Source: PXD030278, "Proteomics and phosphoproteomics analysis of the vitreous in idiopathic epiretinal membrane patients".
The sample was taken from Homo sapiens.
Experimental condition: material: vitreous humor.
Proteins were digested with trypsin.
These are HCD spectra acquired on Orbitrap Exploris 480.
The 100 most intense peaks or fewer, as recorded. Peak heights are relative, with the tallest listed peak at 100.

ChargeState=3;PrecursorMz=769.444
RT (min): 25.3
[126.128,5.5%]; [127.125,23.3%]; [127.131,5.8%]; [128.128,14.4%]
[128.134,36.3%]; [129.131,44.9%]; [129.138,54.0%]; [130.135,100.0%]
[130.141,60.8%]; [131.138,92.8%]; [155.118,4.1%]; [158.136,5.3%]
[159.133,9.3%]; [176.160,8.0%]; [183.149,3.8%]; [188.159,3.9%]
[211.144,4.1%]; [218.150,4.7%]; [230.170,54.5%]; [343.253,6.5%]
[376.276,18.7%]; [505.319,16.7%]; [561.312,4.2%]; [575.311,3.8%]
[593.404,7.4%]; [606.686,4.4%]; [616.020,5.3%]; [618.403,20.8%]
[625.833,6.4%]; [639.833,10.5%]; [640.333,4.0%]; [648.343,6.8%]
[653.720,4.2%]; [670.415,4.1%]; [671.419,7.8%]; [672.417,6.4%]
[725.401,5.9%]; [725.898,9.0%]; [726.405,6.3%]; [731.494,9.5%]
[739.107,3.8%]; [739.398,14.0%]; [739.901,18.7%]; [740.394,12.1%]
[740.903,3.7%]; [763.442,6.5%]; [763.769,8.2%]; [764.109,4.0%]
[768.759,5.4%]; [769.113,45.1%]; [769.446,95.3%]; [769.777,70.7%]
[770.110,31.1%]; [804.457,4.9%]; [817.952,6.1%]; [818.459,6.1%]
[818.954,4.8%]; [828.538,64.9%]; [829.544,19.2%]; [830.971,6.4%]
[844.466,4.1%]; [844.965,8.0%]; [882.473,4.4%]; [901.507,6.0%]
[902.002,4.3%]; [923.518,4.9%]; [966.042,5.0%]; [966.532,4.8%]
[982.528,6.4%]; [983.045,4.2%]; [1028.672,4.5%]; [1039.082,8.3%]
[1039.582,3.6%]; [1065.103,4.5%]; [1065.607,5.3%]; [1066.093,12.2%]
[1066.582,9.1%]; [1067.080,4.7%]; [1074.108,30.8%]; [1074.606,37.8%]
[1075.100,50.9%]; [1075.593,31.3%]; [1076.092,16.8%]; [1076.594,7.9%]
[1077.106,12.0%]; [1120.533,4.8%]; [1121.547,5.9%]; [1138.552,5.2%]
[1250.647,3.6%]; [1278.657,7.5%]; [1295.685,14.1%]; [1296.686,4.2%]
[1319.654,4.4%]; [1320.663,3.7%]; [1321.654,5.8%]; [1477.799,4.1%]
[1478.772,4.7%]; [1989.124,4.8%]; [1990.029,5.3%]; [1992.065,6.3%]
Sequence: [TMT6plex]-LK[TMT6plex]EC[Carbamidomethyl]C[Carbamidomethyl]EK[Lactyl]PLLEK[TMT6plex] (leaning, 75%)
Peak assignments: 126.128 tag reporter; 127.125 tag reporter; 127.131 tag reporter; 128.128 tag reporter; 128.134 tag reporter; 129.131 tag reporter; 129.138 tag reporter; 130.135 tag reporter; 130.141 tag reporter; 131.138 tag reporter; 230.170 cleaved tag; 343.253 b(1); 376.276 y(1); 505.319 y(2); 575.311 b(5)^2; 618.403 y(3); 639.833 b(6)^2; 640.333 b(6)^2 isotope; 731.494 y(4); 739.901 b(7)^2; 763.442 parent-18^3; 769.446 parent^3; 769.777 parent^3 isotope; 770.110 parent^3 2nd isotope; 828.538 y(5); 829.544 y(5) isotope; 844.965 b(9)^2; 901.507 b(10)^2; 902.002 b(10)^2 isotope; 982.528 y(11)^2; 1028.672 y(6); 1278.657 b(6); 1478.772 b(7)